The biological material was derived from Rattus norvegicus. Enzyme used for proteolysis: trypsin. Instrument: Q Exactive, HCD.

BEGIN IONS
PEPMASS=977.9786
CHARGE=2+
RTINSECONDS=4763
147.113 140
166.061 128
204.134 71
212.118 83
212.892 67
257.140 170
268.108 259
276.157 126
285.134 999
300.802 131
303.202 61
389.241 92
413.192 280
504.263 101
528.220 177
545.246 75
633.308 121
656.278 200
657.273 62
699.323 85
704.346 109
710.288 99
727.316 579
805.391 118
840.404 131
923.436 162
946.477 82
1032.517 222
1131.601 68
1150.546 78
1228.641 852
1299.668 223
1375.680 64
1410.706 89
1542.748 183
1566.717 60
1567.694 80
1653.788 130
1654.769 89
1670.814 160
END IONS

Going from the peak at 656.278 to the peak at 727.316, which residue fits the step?
Gap of 71.038 observed, consistent with residue mass 71.037 for alanine (A).

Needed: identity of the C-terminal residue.
Lysine (K).

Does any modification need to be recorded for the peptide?
No modifications to list.

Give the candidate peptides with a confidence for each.
FHQDQAPVGGLTAEDIEK
Chance of being right: 99%

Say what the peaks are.
mz,ion
147.113,y1
276.157,y2
389.241,y3
504.263,y4
633.308,y5
704.346,y6
805.391,y7
1032.517,y10
1131.601,y11
1228.641,y12
1299.668,y13
1542.748,y15
1670.814,y16
285.134,b2
413.192,b3
528.220,b4
656.278,b5
727.316,b6
923.436,b8
1566.717,b15
840.404,b16^2
1410.706,y14-NH3
1653.788,y16-NH3
710.288,b6-NH3
257.140,a2
699.323,a6

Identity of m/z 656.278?
m/z 656.278, ion b5, the first 5 residues (FHQDQ), charge 1+.